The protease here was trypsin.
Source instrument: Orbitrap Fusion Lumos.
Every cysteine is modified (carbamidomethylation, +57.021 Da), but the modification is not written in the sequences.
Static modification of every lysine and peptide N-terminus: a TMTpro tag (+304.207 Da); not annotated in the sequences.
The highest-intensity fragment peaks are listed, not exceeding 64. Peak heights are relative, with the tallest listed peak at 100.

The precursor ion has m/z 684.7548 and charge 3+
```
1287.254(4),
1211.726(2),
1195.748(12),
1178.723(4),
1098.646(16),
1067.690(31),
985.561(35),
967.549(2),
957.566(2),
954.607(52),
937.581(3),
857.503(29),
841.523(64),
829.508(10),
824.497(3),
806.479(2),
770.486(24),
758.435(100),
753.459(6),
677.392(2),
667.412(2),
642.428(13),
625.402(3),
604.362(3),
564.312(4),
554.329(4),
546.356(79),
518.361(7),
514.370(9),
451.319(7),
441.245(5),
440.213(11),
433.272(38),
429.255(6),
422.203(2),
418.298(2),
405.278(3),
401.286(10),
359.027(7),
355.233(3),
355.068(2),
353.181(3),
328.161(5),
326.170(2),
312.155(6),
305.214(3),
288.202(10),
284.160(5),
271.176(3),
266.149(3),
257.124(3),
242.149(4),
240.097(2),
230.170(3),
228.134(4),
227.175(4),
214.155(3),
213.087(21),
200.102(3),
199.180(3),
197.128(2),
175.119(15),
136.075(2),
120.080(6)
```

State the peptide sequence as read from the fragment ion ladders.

With a charge of 3+, the precursor at m/z 684.7548 amounts to 2051.243 Da as a neutral molecule.

y series, read from the C-terminus, beginning at water plus a proton (19.018):
y1 175.119: +156.101 = R
y2 288.202: +113.083 = L/I
y3 401.286: +113.084 = L/I
y4 514.370: +113.084 = L/I
y5 642.428: +128.058 = Q
y6 770.486: +128.058 = Q
y7 841.523: +71.037 = A
y8 954.607: +113.084 = L/I
y9 1067.690: +113.083 = L/I
y10 1195.748: +128.058 = Q
Gap from the last y ion to MH+: 856.50 = a gap that this step does not resolve

b-ion series, N-terminus onward, starting at 1.007 (a proton):
b1 433.272: +432.265 = Q with the terminal +304.21
b2 546.356: +113.084 = L/I
b4 758.435: +212.079 = maybe D + P; order not shown
b5 857.503: +99.068 = V
b6 985.561: +128.058 = Q
b7 1098.646: +113.085 = L/I
b8 1211.726: +113.080 = L/I

Combined: QL<212.079>VQLLAQQLLLR. These steps give only the mass of each gap. I and L are not distinguished.

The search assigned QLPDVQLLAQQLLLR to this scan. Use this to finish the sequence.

- PD: calculated 212.080, observed 212.079
Its calculated mass is 2051.243 Da, and the precursor gives 2051.243.

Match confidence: 99%
Matched peaks: 175.12 -> y(1), 199.18 -> int(LL-CO), 200.10 -> int(AQ), 213.09 -> int(PD), 214.16 -> int(QL-CO), 227.18 -> int(LL), 228.13 -> int(VQ), 242.15 -> int(QL), 257.12 -> int(QQ), 271.18 -> y(2)-NH3, 288.20 -> y(2), 305.21 -> cleaved tag, 312.16 -> int(PDV), 326.17 -> int(LPD), 328.16 -> int(AQQ), 355.23 -> int(QLL), 401.29 -> y(3), 405.28 -> a(1), 433.27 -> b(1), 440.21 -> int(PDVQ), 441.25 -> int(LAQQ), 514.37 -> y(4), 518.36 -> a(2), 546.36 -> b(2), 625.40 -> b(3)-H2O, 642.43 -> y(5), 753.46 -> y(6)-NH3, 758.44 -> b(4), 770.49 -> y(6), 824.50 -> y(7)-NH3, 829.51 -> a(5), 841.52 -> y(7), 857.50 -> b(5), 937.58 -> y(8)-NH3, 954.61 -> y(8), 957.57 -> a(6), 967.55 -> b(6)-H2O, 985.56 -> b(6), 1067.69 -> y(9), 1098.65 -> b(7), 1178.72 -> y(10)-NH3, 1195.75 -> y(10), 1211.73 -> b(8)